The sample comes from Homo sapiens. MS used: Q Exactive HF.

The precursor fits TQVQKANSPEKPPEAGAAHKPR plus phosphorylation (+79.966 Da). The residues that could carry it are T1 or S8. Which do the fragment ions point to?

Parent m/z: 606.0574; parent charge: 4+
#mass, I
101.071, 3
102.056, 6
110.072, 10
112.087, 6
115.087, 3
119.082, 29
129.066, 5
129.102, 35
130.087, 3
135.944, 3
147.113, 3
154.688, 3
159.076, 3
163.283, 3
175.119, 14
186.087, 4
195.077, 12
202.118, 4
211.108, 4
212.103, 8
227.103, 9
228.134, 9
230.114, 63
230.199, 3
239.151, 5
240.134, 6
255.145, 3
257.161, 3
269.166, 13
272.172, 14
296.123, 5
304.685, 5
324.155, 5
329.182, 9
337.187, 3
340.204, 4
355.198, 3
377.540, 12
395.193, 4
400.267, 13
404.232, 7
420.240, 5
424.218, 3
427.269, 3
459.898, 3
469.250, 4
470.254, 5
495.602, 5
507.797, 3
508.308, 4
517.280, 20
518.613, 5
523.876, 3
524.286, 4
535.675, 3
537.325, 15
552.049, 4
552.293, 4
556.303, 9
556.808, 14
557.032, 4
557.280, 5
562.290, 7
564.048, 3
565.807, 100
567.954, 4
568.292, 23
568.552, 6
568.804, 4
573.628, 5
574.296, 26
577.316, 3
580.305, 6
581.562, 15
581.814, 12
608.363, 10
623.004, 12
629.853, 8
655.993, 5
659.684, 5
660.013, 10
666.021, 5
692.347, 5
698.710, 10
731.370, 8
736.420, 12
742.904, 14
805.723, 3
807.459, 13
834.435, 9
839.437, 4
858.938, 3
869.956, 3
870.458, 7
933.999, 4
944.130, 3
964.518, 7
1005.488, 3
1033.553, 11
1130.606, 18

Putting the modification on S8 matches b2 at 230.114, b3 at 329.182 and y20^3 at 731.370; putting it on T1 does not. The modification sits at S8, so the peptide is TQVQKANS(ph)PEKPPEAGAAHKPR.

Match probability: 99%
Explained peaks:
175.12,y1
272.17,y2
400.27,y3
537.33,y4
269.17,y4^2
608.36,y5
304.69,y5^2
340.20,y6^2
736.42,y7
807.46,y8
404.23,y8^2
1033.55,y10
517.28,y10^2
1130.61,y11
565.81,y11^2
377.54,y11^3
629.85,y12^2
420.24,y12^3
742.90,y14^2
495.60,y14^3
731.37,y20^3
230.11,b2
329.18,b3
255.15,y2-17
834.44,y16-98^2
869.96,y17-98^2
934.00,y18-98^2
212.10,b2-18
839.44,b8-98
202.12,a2
581.56,prec-98^4
129.07,internal-AG
186.09,internal-AN
227.10,internal-PE
228.13,internal-QV
257.16,internal-QK
324.16,internal-PPE
337.19,internal-PEK-18
355.20,internal-PEK
395.19,internal-PPEA
427.27,internal-VQKA
101.07,Q immonium
102.06,E immonium
110.07,H immonium
112.09,R-17 immonium
581.81,prec-98^4 13C
870.46,y17-98^2 13C